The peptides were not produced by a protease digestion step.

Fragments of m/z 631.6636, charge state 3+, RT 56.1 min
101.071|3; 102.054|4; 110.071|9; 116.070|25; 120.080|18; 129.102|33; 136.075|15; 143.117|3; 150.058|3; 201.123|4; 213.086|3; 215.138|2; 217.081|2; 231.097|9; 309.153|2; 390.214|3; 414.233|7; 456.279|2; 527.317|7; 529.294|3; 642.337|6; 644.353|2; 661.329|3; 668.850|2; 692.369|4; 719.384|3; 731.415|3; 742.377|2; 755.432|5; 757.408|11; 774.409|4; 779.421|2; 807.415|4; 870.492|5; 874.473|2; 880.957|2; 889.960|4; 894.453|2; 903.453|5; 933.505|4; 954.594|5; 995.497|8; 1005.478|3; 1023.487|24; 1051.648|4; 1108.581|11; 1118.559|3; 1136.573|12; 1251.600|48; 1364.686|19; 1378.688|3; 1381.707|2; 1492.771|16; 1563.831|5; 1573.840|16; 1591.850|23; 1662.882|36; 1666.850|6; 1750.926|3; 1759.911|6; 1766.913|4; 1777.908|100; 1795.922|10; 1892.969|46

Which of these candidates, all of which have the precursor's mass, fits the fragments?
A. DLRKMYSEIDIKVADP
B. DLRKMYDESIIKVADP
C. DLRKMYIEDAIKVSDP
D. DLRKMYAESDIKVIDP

A

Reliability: 0.99
Identified fragments: 102.054 Imm-E | 116.070 y1 | 136.075 Imm-Y | 201.123 a2 | 213.086 y2-H2O | 217.081 int. SE | 231.097 y2 | 414.233 int. KVAD | 456.279 int. DIKV | 529.294 y5 | 644.353 b5 | 757.408 y7 | 779.421 a6 | 807.415 b6 | 870.492 y8 | 894.453 b7 | 995.497 a8 | 1005.478 b8-H2O | 1023.487 b8 | 1108.581 a9 | 1118.559 b9-H2O | 1136.573 b9 | 1251.600 b10 | 1364.686 b11 | 1492.771 b12 | 1573.840 b13-H2O | 1591.850 b13 | 1662.882 b14 | 1759.911 b15-H2O | 1777.908 b15 | 1892.969 precursor
Probably co-isolated: RFDEILEASDGIM(+15.99)VARG (3+, m/z 632.32): 661.329 b5 | 719.384 y7 | 774.409 b6 | 903.453 b7